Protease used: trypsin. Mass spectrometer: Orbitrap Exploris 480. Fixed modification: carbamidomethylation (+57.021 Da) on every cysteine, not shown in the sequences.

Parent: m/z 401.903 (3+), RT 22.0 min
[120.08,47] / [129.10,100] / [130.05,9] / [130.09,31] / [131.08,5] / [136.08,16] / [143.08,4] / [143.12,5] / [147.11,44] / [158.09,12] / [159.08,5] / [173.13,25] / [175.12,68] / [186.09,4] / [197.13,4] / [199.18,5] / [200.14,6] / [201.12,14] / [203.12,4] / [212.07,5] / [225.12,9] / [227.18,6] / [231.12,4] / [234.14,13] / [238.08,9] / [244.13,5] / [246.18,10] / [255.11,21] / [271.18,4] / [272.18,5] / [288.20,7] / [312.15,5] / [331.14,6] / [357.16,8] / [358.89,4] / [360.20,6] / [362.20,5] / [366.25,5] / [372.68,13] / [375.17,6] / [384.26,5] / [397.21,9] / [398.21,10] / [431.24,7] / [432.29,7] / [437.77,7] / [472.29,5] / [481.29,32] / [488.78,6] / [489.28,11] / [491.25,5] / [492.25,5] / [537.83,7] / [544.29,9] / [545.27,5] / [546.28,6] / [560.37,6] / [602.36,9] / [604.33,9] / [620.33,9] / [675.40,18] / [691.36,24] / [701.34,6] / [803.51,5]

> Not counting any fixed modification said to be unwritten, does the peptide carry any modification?
Modified: yes (acetylation on the N-terminus).

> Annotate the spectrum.
147.11 y1 +K | 246.18 y2 +V | 173.13 y3^2 +V | 560.37 y5 +KS | 675.40 y6 +D | 803.51 y7 +K | 437.77 y8^2 +A | 481.29 y9^2 +S | 537.83 y10^2 +L | 358.89 y10^3 | 130.05 b1 +[Acetyl]-S | 129.10 y1-H2O | 130.09 y1-NH3 | 272.18 y5-NH3^2 | 472.29 y9-H2O^2 | 225.12 b2-H2O | 312.15 b3-H2O

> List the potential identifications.
[Acetyl]-SLSAKDKSVVK (prob. 0.99)